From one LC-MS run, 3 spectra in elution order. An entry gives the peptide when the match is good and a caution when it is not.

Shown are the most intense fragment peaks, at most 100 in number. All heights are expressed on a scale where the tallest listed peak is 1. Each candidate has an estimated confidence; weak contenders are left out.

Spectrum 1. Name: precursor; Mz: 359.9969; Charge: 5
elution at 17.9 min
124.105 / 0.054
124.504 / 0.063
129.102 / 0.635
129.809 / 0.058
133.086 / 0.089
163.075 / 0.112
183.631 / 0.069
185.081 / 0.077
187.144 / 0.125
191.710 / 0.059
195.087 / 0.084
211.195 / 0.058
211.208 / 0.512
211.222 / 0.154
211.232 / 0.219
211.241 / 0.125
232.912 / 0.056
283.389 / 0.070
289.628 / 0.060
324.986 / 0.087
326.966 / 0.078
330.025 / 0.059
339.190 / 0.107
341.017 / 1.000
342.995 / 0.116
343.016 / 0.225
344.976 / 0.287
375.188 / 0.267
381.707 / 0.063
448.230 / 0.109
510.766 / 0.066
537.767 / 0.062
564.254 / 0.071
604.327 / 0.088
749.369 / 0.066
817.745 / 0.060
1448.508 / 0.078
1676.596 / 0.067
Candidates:
* TKPHVNVGTIGHVDHGK [low, 60%]
Neutral mass: 1794.948 Da
Assigned peaks:
ion	m/z
y7	749.369
y7 2+	375.188
y10 2+	510.766
b6 2+	339.190
y1-H2O	129.102

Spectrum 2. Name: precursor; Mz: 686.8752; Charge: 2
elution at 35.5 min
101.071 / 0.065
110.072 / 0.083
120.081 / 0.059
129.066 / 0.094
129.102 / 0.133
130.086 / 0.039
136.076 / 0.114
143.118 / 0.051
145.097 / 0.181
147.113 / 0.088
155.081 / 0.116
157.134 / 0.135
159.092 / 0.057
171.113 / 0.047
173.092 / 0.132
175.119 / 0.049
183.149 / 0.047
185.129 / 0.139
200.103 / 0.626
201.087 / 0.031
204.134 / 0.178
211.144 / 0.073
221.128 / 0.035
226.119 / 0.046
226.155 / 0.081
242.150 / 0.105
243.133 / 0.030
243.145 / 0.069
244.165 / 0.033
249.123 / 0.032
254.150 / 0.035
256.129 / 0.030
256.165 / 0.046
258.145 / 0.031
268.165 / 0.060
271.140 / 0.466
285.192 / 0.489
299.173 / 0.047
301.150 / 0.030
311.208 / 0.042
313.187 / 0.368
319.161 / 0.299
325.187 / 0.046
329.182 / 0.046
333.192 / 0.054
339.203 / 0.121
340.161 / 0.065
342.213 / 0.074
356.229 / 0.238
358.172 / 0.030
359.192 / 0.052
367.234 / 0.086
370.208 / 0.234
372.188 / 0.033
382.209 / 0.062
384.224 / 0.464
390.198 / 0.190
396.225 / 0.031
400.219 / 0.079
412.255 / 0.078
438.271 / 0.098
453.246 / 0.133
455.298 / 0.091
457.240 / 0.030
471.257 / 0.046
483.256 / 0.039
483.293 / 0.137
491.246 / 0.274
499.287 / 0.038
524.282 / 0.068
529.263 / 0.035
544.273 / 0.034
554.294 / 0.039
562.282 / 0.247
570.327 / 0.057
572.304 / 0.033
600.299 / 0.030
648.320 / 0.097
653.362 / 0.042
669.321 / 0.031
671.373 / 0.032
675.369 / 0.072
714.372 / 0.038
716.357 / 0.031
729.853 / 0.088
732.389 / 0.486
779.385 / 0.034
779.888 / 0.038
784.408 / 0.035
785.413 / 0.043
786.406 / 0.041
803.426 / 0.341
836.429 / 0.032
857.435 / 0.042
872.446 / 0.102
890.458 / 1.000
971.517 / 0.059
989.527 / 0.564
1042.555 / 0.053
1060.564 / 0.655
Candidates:
* KGDVTAVIGPSGSGK [low, 55%]
Neutral mass: 1371.736 Da
Assigned peaks:
ion	m/z
y1	147.113
y2	204.134
b3	301.150
b4	400.219
b6	572.304
b7	671.373
y1-H2O	129.102
y1-NH3	130.086
b4-H2O	382.209
b5-H2O	483.256
b6-H2O	554.294
b7-H2O	653.362

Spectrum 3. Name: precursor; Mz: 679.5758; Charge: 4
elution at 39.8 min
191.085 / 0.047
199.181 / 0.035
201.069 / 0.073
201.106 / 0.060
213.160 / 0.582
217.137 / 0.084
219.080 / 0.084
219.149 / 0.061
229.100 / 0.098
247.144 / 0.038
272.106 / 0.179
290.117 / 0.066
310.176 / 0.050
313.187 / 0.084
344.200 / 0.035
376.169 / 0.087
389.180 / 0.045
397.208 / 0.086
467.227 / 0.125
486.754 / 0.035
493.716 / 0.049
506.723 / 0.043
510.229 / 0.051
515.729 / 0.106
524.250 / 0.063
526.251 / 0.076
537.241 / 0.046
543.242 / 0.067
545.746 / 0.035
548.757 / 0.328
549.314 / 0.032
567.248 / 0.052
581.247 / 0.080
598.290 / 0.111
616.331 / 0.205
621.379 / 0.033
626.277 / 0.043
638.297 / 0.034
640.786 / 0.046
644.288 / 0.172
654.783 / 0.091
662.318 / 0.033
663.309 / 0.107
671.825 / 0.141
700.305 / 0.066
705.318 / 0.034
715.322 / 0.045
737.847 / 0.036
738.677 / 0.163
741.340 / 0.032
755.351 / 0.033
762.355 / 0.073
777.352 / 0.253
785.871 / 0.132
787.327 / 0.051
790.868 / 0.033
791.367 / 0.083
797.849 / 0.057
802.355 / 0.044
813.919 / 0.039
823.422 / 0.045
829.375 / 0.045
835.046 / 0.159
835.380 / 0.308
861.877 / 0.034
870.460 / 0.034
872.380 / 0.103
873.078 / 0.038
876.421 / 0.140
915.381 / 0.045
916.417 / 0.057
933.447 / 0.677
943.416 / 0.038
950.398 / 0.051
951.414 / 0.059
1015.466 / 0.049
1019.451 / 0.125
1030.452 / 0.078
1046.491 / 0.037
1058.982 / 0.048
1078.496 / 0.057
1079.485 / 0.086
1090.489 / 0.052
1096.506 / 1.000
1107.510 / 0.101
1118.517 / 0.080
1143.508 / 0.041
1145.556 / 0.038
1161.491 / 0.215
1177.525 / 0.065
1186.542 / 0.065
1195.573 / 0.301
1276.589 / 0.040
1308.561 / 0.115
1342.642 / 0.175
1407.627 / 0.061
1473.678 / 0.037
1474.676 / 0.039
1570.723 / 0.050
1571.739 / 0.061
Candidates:
* VIMSAPSKDDTPMFVYGVNHESYK [very high, 99%]
Error: +0.8 ppm
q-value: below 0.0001
From protein: Glyceraldehyde-3-phosphate dehydrogenase (gapA, Q0K700)
Neutral mass: 2714.274 Da
Order taken from the database: V1-I2, D9-T11, Y23-K24
Assigned peaks:
ion	m/z
y2	310.176
y3	397.208
y4	526.251
y5	663.309
y6	777.352
y6 2+	389.180
y7	876.421
y8	933.447
y8 2+	467.227
y9	1096.506
y9 2+	548.757
y10	1195.573
y10 2+	598.290
y11	1342.642
y11 2+	671.825
y12	1473.678
y13	1570.723
y13 2+	785.871
y13 3+	524.250
y16 2+	951.414
y17 2+	1015.466
y18 2+	1058.982
y19 2+	1107.510
y19 3+	738.677
y20 3+	762.355
y21 2+	1186.542
y21 3+	791.367
y22 3+	835.046
b2	213.160
b3	344.200
b11	1145.556
y8-NH3	916.417
y9-H2O	1078.496
y9-NH3	1079.485
MS-CO internal	191.085
MS-H2O internal	201.069
PM-CO internal	201.106
MS internal	219.080
FV-CO internal	219.149
PM internal	229.100
FV internal	247.144
MSA-H2O internal	272.106
MSA internal	290.117
PSK internal	313.187
PMF internal	376.169
PSKDD internal	543.242
PMFVY internal	638.297
PSKDDT internal	644.288
y22 3+ iso1	835.380
y12 iso1	1474.676
y13 iso1	1571.739

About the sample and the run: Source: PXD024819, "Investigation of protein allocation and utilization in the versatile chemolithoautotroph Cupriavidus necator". The sample material stems from Cupriavidus necator H16. Experimental condition: strain: H16 (DSM 428); genome: GCA_000009285.2; material: whole cells; setting: chemostat steady state; medium: minimal medium, ammonium limitation (fructose carbon source); dilution rate: 0.20 per hour. Protein digestion was performed with trypsin. The spectra come from Q Exactive HF, and fragmentation was by HCD.